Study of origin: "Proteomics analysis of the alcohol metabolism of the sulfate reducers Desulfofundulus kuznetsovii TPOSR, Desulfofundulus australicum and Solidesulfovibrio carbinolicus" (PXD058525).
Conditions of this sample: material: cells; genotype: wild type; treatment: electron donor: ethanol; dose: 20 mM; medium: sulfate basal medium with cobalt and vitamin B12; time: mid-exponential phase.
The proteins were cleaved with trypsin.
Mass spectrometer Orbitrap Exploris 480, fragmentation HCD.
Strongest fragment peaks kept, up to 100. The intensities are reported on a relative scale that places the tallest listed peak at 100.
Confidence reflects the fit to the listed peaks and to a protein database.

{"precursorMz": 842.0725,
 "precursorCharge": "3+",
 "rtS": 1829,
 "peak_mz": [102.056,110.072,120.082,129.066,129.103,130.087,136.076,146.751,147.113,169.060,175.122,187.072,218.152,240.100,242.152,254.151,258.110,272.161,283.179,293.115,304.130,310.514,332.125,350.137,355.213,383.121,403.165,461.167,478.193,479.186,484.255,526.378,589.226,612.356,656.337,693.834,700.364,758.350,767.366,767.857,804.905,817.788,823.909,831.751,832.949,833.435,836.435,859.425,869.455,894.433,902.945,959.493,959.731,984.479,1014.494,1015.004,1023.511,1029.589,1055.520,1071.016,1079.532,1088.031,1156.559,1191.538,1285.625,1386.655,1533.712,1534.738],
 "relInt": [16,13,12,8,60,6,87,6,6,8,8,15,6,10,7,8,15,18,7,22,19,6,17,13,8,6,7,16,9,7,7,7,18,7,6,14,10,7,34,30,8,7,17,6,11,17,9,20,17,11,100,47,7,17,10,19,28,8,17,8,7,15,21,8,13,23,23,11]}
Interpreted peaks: y1 +K at 147.11, y2 +A at 218.15, y3 +H at 355.21, y4 +E at 484.26, y5 +K at 612.36, y7 +QE at 869.46, y8 +D at 984.48, y9 +A at 1055.52, y10 +T at 1156.56, y11 +E at 1285.63, y12 +T at 1386.66, y12++ at 693.83, y13 +F at 1533.71, y13++ at 767.37, y14++ +I at 823.91, y15++ +A at 859.43, y16++ +S at 902.95, y17++ +I at 959.49, y18++ +Q at 1023.51, y19++ +E at 1088.03, b2 +EG at 187.07, b3 +Y at 350.14, b4 +E at 479.19, y1-H2O at 129.10, y1-NH3 at 130.09, y13-H2O++ at 758.35, y16-NH3++ at 894.43, y18-H2O++ at 1014.49, y18-NH3++ at 1015.00, y19-NH3++ at 1079.53, b2-H2O at 169.06, b3-H2O at 332.13, b4-H2O at 461.17, b5-H2O at 589.23, a1 at 102.06, EQ-H2O internal at 240.10, QI internal at 242.15, ISA-H2O internal at 254.15, EQ internal at 258.11, ISA internal at 272.16, YE internal at 293.12, GYEQ internal at 478.19, Imm-H at 110.07, Imm-F at 120.08, Imm-Y at 136.08
Possible peptides: {"EGYEQISAIFTETADQEKEHAK": 0.99}
Calculated mass: 2523.1765 Da
Matched intensity: 80%
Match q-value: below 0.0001
Source protein: Rubrerythrin (C3Y92_16245, A0A4P6HN74)
Residues: 37-58